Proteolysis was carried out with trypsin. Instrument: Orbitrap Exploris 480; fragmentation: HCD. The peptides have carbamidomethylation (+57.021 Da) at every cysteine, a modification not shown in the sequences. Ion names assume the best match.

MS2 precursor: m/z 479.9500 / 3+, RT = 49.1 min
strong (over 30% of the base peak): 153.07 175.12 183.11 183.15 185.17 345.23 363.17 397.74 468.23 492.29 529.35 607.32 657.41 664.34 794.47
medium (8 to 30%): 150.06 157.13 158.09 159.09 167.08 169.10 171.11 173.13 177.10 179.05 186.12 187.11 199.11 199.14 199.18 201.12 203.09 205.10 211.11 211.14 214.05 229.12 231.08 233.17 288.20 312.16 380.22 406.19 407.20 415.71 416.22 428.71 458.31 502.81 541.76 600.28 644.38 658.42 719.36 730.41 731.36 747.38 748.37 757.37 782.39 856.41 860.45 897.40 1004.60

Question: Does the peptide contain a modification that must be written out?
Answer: The answer is no.

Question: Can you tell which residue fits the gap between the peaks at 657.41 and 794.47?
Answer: The distance between the peaks is 137.06, which fits the residue mass of histidine (H), 137.06.

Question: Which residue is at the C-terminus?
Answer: Arginine, symbol R.

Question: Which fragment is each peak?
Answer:
175.12	y1
458.31	y4
529.35	y5
657.41	y6
794.47	y7
397.74	y7++
1004.60	y9
502.81	y9++
186.12	b2
644.38	b6
158.09	y1-NH3
169.10	b2-NH3

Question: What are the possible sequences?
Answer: KGFTPLHQAVIAR 0.98

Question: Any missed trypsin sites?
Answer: It contains 1, located after K1.